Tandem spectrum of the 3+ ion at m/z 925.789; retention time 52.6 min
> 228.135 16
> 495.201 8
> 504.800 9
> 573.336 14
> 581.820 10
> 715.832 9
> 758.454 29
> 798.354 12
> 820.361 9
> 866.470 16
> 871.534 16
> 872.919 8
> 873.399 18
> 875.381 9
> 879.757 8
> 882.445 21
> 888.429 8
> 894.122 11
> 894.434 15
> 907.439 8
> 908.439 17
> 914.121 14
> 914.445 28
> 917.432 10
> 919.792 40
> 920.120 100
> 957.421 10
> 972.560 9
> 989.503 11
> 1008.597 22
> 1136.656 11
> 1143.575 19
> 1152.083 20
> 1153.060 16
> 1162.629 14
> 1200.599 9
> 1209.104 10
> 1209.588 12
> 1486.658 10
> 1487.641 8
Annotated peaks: 920.120 precursor-NH3^3, 919.792 precursor-H2O^3, 758.454 y7, 1008.597 y9, 1152.083 y21^2, 228.135 b3, 871.534 y8, 573.336 y5, 1136.656 y10, 1209.104 y22^2, 875.381 b17-H2O^2, 504.800 y9^2
Possible sequences: {"GVAMNPVEHPFGGGNHQHIGKPSTIR with a potassium ion in place of a proton (+37.956 Da); the site is not settled": "40%", "something unlisted": "60%"}
Precursor neutral mass: 2774.345 Da

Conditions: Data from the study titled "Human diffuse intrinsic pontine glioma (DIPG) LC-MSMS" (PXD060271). Sample origin: Homo sapiens. The sample: material: cells; extract: anti-Flag immunoprecipitation. Protein cleavage by trypsin. Instrument = Q Exactive HF; fragmentation = HCD.